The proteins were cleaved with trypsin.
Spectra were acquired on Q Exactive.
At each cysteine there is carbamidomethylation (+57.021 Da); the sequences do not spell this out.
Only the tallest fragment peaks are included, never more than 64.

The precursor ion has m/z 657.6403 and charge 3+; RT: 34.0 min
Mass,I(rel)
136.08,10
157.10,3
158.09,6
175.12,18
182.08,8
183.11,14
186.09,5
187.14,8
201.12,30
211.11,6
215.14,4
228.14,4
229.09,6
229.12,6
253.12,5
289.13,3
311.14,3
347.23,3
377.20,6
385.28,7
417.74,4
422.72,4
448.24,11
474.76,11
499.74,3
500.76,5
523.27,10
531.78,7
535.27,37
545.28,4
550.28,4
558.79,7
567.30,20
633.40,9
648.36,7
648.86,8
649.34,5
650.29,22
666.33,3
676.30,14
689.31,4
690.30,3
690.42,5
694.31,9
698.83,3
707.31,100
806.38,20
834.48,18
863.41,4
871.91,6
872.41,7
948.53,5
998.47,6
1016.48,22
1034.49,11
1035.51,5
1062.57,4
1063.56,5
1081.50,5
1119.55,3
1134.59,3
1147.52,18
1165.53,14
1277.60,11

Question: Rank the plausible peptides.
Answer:
- EVEQAHPVSGMVGN[Deamidated]SAAMR: 0.99

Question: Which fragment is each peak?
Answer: {"y7+": 707.31, "y5+": 535.27, "a2+": 201.12, "y6+": 650.29, "b10-H2O+": 1016.48, "y8+": 806.38, "b11-H2O+": 1147.52, "y1+": 175.12, "b11+": 1165.53, "b6-H2O+": 676.30, "y13+": 1277.60, "y4+": 448.24, "b10+": 1034.49, "b6+": 694.31, "y17++ isotope": 872.41, "y3+": 377.20, "b2-H2O+": 211.11, "b2+": 229.12, "y17++": 871.91, "y1-NH3+": 158.09, "y7-H2O+": 689.31, "y2-NH3+": 289.13, "y14-H2O++": 698.83, "int. VG": 157.10}

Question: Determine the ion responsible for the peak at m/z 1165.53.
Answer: Assignment for m/z 1165.53: b11+, i.e. the first 11 residues (EVEQAHPVSGM), charge 1+.

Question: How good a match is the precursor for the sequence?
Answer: The calculated value is m/z 657.6401, and the resulting error is +0.2 ppm.